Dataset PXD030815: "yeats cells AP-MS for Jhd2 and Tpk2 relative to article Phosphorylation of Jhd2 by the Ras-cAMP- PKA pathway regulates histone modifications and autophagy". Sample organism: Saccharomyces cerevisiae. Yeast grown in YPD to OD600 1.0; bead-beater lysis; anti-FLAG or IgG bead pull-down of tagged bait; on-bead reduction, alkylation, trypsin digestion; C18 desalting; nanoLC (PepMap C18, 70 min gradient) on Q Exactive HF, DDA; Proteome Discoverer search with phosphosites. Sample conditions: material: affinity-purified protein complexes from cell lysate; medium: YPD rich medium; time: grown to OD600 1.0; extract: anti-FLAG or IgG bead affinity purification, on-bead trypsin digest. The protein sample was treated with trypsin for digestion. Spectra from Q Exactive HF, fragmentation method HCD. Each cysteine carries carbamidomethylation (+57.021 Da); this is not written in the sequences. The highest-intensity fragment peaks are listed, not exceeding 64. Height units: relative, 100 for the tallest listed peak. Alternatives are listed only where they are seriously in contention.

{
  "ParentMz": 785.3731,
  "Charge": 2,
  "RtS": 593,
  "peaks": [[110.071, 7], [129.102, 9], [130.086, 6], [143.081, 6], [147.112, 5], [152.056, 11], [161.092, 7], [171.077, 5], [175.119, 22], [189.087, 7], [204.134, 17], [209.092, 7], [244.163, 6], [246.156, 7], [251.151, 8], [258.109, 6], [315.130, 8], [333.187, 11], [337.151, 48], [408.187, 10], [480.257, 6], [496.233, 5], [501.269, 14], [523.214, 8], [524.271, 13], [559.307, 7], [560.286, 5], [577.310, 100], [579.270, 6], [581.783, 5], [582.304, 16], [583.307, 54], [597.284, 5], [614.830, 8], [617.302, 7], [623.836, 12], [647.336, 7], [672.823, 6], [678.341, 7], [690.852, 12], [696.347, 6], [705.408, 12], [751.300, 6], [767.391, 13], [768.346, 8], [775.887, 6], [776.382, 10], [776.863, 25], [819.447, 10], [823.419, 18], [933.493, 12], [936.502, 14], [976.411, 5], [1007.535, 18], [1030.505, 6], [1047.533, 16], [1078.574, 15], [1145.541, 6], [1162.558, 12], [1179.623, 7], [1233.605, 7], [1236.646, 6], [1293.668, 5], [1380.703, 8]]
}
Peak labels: 577.310 y5 | 337.151 b3 | 776.863 prec-NH3^2 | 175.119 y1 | 1047.533 y9 | 524.271 y9^2 | 1162.558 y10 | 705.408 y6 | 933.493 y8 | 333.187 y3 | 819.447 y7 | 408.187 b4 | 523.214 b5 | 315.130 internal QAD | 209.092 b2 | 1233.605 y11 | 617.302 y11^2 | 246.156 y2 | 1145.541 y10-NH3 | 1030.505 y9-NH3 | 480.257 y4 | 751.300 b7 | 672.823 y12-NH3^2 | 976.411 b9-NH3 | 581.783 y10^2 | 560.286 y5-NH3
Peptide matches: {"[Gln->pyro-Glu]-QPQADNNNKPFSAR": "very strong, 99%"}
Mods: cyclisation to pyroglutamate on the N-terminus
Molecular formula: C66H100N22O23
Error: -1.0 ppm
Bonds covered: 12 of 13
Protein's organism: Saccharomyces cerevisiae
Residues whose order the peaks leave open: Q1-P2